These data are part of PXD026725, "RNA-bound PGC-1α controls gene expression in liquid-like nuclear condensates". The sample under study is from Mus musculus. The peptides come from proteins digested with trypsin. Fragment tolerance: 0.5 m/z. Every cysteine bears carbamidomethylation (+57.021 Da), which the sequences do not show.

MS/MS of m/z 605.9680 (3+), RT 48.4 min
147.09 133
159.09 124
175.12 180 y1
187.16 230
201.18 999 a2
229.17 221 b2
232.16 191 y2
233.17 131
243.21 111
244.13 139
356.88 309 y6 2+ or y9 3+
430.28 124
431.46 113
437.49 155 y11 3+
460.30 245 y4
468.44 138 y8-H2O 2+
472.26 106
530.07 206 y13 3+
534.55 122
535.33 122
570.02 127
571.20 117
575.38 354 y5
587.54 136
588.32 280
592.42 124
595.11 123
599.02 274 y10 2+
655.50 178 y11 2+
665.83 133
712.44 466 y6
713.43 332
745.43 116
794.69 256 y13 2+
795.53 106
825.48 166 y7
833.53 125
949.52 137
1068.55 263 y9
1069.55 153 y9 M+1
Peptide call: DIYDLKDQIHDVEGR
Estimated confidence: 0.99
Formula: C78H122N22O28
Monoisotopic mass: 1814.8799 Da
Precursor error: +1.3 ppm
Intensity explained: 59%
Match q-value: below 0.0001
Protein: Leucine-rich repeat flightless-interacting protein 2 (Lrrfip2, A0A668KLE1)
Residues: 347-361